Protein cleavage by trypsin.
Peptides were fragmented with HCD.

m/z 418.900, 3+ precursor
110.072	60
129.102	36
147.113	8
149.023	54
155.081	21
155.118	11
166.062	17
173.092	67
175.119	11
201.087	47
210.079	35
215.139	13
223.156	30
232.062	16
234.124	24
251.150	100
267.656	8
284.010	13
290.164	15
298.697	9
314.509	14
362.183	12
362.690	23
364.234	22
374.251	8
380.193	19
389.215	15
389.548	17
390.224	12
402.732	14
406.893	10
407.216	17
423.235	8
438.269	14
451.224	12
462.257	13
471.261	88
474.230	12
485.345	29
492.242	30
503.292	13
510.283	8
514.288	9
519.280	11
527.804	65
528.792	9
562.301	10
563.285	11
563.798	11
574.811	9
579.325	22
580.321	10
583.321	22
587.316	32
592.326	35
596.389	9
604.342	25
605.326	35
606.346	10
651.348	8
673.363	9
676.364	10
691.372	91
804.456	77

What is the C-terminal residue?
Lysine (K).

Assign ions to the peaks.
147.113 y1 +K
374.251 y3 +RA
503.292 y4 +E
604.342 y5 +T
691.372 y6 +S
804.456 y7 +L
402.732 y7^2
471.261 y8^2 +H
314.509 y8^3
527.804 y9^2 +L
592.326 y10^2 +E
201.087 b2 +AE
651.348 b6
129.102 y1-H2O
587.316 y5-NH3
673.363 y6-H2O
462.257 y8-H2O^2
583.321 y10-H2O^2
173.092 a2
223.156 LH-CO internal
251.150 LH internal
362.183 ELH-H2O internal
364.234 LHL internal
380.193 ELH internal
474.230 STER internal
110.072 Imm-H

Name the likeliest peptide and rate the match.
AELHLSTERAK 99%